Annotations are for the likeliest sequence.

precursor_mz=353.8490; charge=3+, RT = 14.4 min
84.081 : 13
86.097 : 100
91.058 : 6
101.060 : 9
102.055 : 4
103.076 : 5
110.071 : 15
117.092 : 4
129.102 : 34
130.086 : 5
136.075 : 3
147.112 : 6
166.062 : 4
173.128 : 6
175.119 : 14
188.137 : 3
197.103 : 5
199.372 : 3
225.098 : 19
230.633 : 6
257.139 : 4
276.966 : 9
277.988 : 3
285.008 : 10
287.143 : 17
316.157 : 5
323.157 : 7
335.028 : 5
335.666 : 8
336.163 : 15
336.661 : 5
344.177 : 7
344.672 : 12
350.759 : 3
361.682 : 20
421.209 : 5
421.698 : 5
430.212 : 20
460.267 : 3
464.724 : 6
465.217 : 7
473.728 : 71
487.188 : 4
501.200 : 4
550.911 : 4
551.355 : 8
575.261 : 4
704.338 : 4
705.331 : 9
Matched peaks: 175.119 is y1 +R, 460.267 is y3 +RE, 230.633 is y3 2+, 361.682 is y5 2+ +FD, 430.212 is y6 2+ +H, 287.143 is y6 3+, 473.728 is y7 2+ +S, 316.157 is y7 3+, 705.331 is y5-NH3, 421.209 is y6-H2O 2+, 421.698 is y6-NH3 2+, 464.724 is y7-H2O 2+, 465.217 is y7-NH3 2+, 173.128 is a2, 197.103 is SH-CO internal, 225.098 is SH internal, 86.097 is L/I immonium, 102.055 is E immonium, 110.071 is H immonium
Putative IDs: {"ISHFDRER": "secure"}
Mods: none
Elemental formula: C45H70N16O14
Theoretical neutral mass: 1058.5257 Da
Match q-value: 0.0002
Organism: Bacillus atrophaeus
Observed mass: 1058.525 Da
Residues the ladder does not order: F4-D5, R6-E7

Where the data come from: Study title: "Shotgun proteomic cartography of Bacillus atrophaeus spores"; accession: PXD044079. This one is from Bacillus atrophaeus ATCC 9372. Experimental condition: strain: ATCC 9372; material: spores; extract: SDS-PAGE single band, trypsin digest. Protease used: trypsin. Which instrument? Q Exactive HF.